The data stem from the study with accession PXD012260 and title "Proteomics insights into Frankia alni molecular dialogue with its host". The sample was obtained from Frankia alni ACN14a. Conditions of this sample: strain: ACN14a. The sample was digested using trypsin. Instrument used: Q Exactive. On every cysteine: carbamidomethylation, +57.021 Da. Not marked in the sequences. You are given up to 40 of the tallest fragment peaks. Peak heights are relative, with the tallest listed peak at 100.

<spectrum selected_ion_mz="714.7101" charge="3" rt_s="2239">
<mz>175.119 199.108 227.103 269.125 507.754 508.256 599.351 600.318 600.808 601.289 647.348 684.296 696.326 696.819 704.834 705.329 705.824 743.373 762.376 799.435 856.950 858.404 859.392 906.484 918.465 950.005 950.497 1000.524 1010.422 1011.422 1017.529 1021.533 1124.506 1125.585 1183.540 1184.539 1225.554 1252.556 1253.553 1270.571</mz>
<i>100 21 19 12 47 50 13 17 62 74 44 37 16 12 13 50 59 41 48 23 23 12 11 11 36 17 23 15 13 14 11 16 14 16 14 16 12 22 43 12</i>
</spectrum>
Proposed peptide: AATSVDERPVVVGVDGSAGSLR 90%
Chemical formula: C89H152N28O33; Theoretical neutral mass: 2141.1077 Da; Share of listed intensity explained: 31%; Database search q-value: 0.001; Source protein: Stress-inducible protein putative adenine nucleotide-binding domain (FRAAL4243, Q0RHY8); Precursor neutral mass: 2141.108 Da; Specificity: one end was not made by the enzyme
Fragment annotation:
175.12 y1
762.38 y8
647.35 y7
918.47 y10
799.44 y16++
856.95 y17++
950.01 y19++
1125.59 b11
1000.52 y20++
1017.53 y11
906.48 y18++